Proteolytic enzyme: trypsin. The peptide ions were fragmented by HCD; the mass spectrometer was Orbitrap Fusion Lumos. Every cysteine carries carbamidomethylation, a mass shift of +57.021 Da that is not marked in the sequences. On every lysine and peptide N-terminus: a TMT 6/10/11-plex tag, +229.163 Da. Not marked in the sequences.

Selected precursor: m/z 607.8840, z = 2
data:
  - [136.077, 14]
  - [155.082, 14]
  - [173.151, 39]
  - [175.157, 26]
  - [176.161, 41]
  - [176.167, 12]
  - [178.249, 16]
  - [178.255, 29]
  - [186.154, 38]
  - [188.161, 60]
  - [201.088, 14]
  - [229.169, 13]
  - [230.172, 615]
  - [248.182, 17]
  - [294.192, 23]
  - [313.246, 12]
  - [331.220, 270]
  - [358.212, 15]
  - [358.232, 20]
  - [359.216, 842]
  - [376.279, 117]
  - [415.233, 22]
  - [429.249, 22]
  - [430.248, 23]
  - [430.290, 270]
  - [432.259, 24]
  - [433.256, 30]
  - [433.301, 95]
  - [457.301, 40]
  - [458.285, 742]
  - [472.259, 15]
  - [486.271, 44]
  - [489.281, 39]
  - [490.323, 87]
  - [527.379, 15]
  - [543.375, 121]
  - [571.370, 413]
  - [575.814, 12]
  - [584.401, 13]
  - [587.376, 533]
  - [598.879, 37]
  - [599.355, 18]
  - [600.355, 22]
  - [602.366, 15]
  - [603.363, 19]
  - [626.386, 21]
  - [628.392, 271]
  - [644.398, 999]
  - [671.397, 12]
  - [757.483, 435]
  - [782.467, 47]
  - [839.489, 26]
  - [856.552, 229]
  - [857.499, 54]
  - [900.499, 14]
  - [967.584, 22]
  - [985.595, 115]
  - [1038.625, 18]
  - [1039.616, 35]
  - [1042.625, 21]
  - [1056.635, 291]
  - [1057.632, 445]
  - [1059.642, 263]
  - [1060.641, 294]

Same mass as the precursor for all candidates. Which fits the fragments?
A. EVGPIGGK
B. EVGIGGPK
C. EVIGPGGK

Selected: C, EVIGPGGK.

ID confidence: confident, 99%
Interpreted peaks:
* 155.082 = GP internal
* 230.172 = cleaved tag
* 294.192 = y4²⁺
* 331.220 = a1
* 359.216 = b1
* 376.279 = y1
* 430.290 = a2
* 433.301 = y2
* 458.285 = b2
* 490.323 = y3
* 543.375 = a3
* 571.370 = b3
* 587.376 = y4
* 598.879 = prec-H2O²⁺
* 628.392 = b4
* 644.398 = y5
* 757.483 = y6
* 782.467 = b6
* 839.489 = b7
* 856.552 = y7